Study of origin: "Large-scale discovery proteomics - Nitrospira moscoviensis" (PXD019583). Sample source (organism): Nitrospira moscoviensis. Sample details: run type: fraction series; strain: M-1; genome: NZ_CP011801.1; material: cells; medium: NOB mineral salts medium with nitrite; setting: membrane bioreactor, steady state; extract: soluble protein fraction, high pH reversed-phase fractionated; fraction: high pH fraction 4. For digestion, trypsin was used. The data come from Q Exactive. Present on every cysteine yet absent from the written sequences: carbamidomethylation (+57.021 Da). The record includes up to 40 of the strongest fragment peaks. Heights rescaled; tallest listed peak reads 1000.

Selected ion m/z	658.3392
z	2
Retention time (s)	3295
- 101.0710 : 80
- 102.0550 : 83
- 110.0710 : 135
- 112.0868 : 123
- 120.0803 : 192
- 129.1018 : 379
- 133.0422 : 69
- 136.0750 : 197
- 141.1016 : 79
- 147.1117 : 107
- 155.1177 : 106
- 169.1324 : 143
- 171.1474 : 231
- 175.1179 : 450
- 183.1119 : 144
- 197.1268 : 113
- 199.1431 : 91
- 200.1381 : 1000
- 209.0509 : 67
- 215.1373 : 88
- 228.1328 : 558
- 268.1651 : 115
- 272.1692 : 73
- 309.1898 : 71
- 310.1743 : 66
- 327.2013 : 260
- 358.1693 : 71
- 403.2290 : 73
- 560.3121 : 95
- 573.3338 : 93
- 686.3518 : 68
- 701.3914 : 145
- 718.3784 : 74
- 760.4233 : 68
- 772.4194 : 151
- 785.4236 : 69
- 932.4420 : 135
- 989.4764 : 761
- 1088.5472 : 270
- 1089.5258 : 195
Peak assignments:
  175.1179 y1+
  403.2290 y3+
  573.3338 y5+
  701.3914 y6+
  772.4194 y7+
  989.4764 y9+
  1088.5472 y10+
  228.1328 b2+
  327.2013 b3+
  309.1898 b3-H2O+
  310.1743 b3-NH3+
  200.1381 a2+
  171.1474 int. VV-CO
  199.1431 int. VV
  101.0710 immonium Q
  102.0550 immonium E
  112.0868 immonium R-NH3
  133.0422 immonium C(cam)
Top hit: NLVGCAQAVVER
Conf.: secure, 99%
Mods: only the fixed ones
Calculated mass: 1314.6714 Da
Bond coverage: 7 of 11
Residues whose order the peaks leave open: N1-L2, G4-C5, A8-V9, V10-E11